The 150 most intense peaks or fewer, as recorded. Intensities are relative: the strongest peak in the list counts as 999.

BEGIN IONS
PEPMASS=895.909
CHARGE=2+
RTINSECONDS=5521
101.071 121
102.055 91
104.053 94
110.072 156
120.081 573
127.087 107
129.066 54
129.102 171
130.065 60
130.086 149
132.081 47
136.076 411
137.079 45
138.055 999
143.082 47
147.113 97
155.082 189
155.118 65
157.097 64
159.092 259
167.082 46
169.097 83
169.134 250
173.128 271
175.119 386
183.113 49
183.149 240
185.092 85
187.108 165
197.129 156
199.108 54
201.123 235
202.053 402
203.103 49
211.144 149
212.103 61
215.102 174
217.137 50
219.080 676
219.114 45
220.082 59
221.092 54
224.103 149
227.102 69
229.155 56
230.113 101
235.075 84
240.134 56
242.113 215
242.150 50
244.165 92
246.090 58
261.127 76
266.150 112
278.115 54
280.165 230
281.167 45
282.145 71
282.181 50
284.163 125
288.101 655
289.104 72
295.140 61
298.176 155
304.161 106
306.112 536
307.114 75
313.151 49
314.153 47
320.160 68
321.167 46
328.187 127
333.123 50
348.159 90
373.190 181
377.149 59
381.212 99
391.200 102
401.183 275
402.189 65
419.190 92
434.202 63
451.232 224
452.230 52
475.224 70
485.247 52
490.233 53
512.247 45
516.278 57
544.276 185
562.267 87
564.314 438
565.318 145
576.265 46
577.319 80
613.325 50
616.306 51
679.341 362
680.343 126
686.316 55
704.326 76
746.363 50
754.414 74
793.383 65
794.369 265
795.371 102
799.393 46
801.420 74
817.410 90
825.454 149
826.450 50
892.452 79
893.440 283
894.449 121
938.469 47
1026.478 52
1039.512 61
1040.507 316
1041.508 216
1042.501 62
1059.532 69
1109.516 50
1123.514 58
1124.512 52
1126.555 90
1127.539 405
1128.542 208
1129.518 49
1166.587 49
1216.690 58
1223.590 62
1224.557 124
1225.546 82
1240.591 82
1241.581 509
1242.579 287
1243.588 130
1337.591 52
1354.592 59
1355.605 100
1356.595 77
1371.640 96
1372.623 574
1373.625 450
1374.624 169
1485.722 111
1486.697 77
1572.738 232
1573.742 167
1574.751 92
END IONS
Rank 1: AM[Oxidation]SIMNSFVN[Deamidated]DIFER
Estimated confidence: 99%
Close rivals: none
Cleavages seen: 13 of 14 | Protein's organism: Drosophila melanogaster | Neutral mass: 1789.803 Da
Peak identities:
| m/z | ion |
|---|---|
| 102.055 | E immonium |
| 104.053 | M immonium |
| 120.081 | F immonium |
| 155.082 | b2-CH4SO |
| 173.128 | internal SI-CO |
| 175.119 | y1 |
| 183.113 | internal SI-H2O |
| 187.108 | internal VN[Deamidated]-CO |
| 201.123 | internal SI |
| 215.102 | internal VN[Deamidated] |
| 219.080 | b2 |
| 220.082 | b2 iso1 |
| 235.075 | internal M[Oxidation]S |
| 242.113 | b3-CH4SO |
| 246.090 | internal MN |
| 278.115 | a3 |
| 288.101 | b3-H2O |
| 289.104 | b3-H2O iso1 |
| 304.161 | y2 |
| 306.112 | b3 |
| 307.114 | b3 iso1 |
| 333.123 | internal MNS |
| 348.159 | internal M[Oxidation]SI |
| 401.183 | b4-H2O |
| 402.189 | b4-H2O iso1 |
| 434.202 | y3-NH3 |
| 451.232 | y3 |
| 512.247 | y8-NH3²⁺ |
| 564.314 | y4 |
| 565.318 | y4 iso1 |
| 679.341 | y5 |
| 680.343 | y5 iso1 |
| 794.369 | y6 |
| 795.371 | y6 iso1 |
| 893.440 | y7 |
| 894.449 | y7 iso1 |
| 1040.507 | y8 |
| 1041.508 | y8 iso1 |
| 1127.539 | y9 |
| 1128.542 | y9 iso1 |
| 1224.557 | y10-NH3 |
| 1241.581 | y10 |
| 1242.579 | y10 iso1 |
| 1243.588 | y10 iso2 |
| 1355.605 | y11-NH3 |
| 1372.623 | y11 |
| 1373.625 | y11 iso1 |
| 1374.624 | y11 iso2 |
| 1572.738 | y13 |
| 1573.742 | y13 iso1 |
| 1574.751 | y13 iso2 |

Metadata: Species sampled: Drosophila melanogaster. Protein digestion was performed with trypsin. Data were collected with HCD fragmentation on Q Exactive.